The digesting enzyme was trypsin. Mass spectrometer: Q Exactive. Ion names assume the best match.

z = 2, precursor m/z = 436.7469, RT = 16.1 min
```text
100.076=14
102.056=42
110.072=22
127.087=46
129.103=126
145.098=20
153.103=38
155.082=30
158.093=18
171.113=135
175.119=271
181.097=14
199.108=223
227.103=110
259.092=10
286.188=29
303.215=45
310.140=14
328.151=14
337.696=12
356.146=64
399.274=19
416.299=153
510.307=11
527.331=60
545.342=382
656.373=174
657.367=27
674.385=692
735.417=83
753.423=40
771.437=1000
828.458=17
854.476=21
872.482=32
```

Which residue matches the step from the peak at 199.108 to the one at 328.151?
Difference 129.043, in line with glutamate (E) (residue mass 129.043).

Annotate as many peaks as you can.
y1	175.119
y2	303.215
y3	416.299
y4	545.342
y5	674.385
y5 2+	337.696
y6	771.437
b2	199.108
b3	328.151
y1-NH3	158.093
y2-NH3	286.188
y3-NH3	399.274
y4-H2O	527.331
y5-H2O	656.373
y6-H2O	753.423
b2-H2O	181.097
b3-H2O	310.140
a2	171.113
prec	872.482
PE internal	227.103
EE internal	259.092
PEE internal	356.146
immonium E	102.056

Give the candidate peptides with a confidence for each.
TPEELKR [confident, 99%]

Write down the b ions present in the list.
b2 and b3.

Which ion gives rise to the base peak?
m/z 771.437 is labelled y6, which refers to the last 6 residues (PEELKR), charge 1+.

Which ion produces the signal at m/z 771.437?
m/z 771.437 is labelled y6, which refers to the last 6 residues (PEELKR), charge 1+.

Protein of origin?
Transketolase (tkt, A0A0B7GWP7, Treponema phagedenis), residues 591 to 597.